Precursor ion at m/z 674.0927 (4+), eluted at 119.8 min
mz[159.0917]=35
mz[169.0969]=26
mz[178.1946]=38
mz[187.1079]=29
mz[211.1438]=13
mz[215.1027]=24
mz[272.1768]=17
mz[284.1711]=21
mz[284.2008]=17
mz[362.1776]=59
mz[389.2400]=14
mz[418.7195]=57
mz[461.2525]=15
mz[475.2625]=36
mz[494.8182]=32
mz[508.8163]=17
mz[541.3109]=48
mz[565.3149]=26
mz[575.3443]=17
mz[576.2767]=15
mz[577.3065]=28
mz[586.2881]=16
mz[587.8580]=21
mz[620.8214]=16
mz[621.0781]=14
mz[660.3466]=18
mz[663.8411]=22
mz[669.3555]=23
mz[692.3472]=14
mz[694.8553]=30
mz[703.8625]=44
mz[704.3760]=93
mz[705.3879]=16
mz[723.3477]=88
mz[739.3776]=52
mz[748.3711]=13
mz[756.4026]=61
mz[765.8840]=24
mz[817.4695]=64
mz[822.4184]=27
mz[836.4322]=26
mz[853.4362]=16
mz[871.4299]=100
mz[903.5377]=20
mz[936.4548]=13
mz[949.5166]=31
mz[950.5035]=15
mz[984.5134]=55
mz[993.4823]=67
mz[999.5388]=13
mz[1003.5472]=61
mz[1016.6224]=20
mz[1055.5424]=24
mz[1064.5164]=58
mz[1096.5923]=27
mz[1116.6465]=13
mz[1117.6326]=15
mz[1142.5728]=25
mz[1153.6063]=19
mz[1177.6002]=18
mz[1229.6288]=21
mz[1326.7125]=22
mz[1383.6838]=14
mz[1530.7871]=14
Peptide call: VDPPEVYHLLFGPSSALDSQSGLHK (high)
Theoretical neutral mass: 2692.3497 Da
Cleavages seen: 14 of 24
Neutral mass: 2692.342 Da
Residues whose order the peaks leave open: V1-D2, P3-L9, S21-L23, H24-K25
Fragment assignments:
187.11 → a2
215.10 → b2
284.17 → y2
541.31 → y5
586.29 → int(PPEVY)
663.84 → y13(2+)
669.36 → y6
692.35 → y14(2+)
723.35 → int(PPEVYH)
739.38 → y7-NH3
756.40 → y7
765.88 → y15(2+)
822.42 → y16(2+)
871.43 → y8
984.51 → y9
1055.54 → y10
1142.57 → y11
1229.63 → y12
1383.68 → y14
Likely co-fragmented peptide: LNTHVKPLIWIESVIEK, 3+, precursor 673.72. Ions: y3 389.24, y5 575.34, y7 817.47, b8 903.54, y8 1003.55, b9 1016.62

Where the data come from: The sample comes from Homo sapiens. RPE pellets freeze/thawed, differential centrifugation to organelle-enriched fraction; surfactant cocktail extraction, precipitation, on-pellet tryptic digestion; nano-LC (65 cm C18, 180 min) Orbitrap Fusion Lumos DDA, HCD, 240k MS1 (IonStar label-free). Experimental condition: material: retinal pigment epithelium, organelle-enriched fraction; clinical group: early AMD (Minnesota Grading System stage 2). The protease used was trypsin. The peptides were measured on Orbitrap Fusion Lumos.